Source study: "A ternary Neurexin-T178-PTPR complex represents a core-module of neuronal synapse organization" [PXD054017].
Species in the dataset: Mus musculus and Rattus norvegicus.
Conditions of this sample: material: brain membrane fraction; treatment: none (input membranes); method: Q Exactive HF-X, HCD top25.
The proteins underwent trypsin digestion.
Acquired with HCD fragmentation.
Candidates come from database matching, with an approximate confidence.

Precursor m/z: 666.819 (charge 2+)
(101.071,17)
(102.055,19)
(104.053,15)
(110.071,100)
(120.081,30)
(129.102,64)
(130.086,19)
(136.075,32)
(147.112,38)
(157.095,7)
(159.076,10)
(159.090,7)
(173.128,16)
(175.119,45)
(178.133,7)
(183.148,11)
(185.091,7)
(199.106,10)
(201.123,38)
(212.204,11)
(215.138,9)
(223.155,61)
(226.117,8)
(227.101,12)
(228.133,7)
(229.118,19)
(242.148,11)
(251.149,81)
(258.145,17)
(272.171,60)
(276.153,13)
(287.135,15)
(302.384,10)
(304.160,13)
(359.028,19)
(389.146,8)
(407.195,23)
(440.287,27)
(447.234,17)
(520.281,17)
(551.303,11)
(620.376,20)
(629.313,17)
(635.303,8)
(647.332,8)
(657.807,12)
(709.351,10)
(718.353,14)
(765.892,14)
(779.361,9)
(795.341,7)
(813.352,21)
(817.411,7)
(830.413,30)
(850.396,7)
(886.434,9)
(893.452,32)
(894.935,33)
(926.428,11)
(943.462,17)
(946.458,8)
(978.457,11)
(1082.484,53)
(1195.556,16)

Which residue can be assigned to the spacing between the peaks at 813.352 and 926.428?
Delta = 113.076; match: leucine or isoleucine (L/I) (residue mass 113.084).

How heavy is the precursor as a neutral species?
Multiplying (m/z − 1.00728) by 2 gives a neutral mass of 1331.623 Da.

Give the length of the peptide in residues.
11 residues.

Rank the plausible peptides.
HLSSIC[+57.0215]DIMEK
P(correct): 99%

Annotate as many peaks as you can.
  110.07 imm H
  251.15 b_2
  129.10 y_1-H2O
  223.16 a_2
  1082.48 y_9
  147.11 y_1
  407.20 y_3
  813.35 b_7
  102.06 imm E
  130.09 y_1-NH3
  520.28 y_4
  258.15 y_2-H2O
  1195.56 y_10
  104.05 imm M
  276.15 y_2
  657.81 parent-H2O++
  926.43 b_8
  635.30 y_5
  389.15 internal IC[+57.0215]D
  795.34 y_6

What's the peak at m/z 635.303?
m/z: 635.303 | Ion: y_5 | Description: the last 5 residues (DIMEK), charge 1+

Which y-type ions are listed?
y1, y2, y3, y4, y5, y6, y9 and y10.

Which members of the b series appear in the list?
b2, b7 and b8.